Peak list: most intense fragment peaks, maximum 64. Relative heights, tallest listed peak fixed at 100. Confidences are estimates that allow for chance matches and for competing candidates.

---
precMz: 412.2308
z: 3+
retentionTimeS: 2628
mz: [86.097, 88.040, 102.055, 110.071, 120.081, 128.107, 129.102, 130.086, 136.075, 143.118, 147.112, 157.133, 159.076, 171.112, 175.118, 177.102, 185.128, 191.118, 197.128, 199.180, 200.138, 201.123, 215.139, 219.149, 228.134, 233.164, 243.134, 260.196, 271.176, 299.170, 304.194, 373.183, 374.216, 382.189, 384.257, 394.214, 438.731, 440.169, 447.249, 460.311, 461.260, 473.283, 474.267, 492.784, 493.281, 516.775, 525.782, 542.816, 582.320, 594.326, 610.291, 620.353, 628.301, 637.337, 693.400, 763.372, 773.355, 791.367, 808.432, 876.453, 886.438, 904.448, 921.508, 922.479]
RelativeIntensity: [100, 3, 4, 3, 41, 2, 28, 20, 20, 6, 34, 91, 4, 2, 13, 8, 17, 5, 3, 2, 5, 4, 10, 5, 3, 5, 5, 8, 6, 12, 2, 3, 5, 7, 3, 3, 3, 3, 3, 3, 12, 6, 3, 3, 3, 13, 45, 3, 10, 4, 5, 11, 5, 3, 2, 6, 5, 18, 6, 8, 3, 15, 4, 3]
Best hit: AIELDRNYLK
Certainty: very high, 99%
Modified residues: none | Formula: C55H91N15O17 | Calculated mass: 1233.6717 Da | Precursor error: -0.9 ppm | Bond coverage: 7 of 9 | From protein: Serine/threonine-protein phosphatase 5 (100119577, A0A7M7J009) | Taxon: Nasonia vitripennis | Neutral mass: 1233.671 Da
Peak assignments: imm(L/I) (86.097), imm(D) (88.040), imm(E) (102.055), y1-H2O (129.102), y1-NH3 (130.086), imm(Y) (136.075), y1 (147.112), a2 (157.133), b2 (185.128), int(IE-CO) (215.139), int(IE) (243.134), y2 (260.196), y7++ (461.260), y8-H2O++ (516.775), y8++ (525.782), y9++ (582.320), y5 (693.400), y6 (808.432), y7 (921.508)

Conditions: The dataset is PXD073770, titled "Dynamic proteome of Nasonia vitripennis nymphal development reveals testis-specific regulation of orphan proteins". Sample origin: Nasonia vitripennis. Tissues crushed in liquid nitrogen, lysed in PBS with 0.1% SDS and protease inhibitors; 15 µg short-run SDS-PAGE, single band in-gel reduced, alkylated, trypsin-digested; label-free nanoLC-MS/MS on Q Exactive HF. Cleaved with trypsin. Spectra from Q Exactive HF.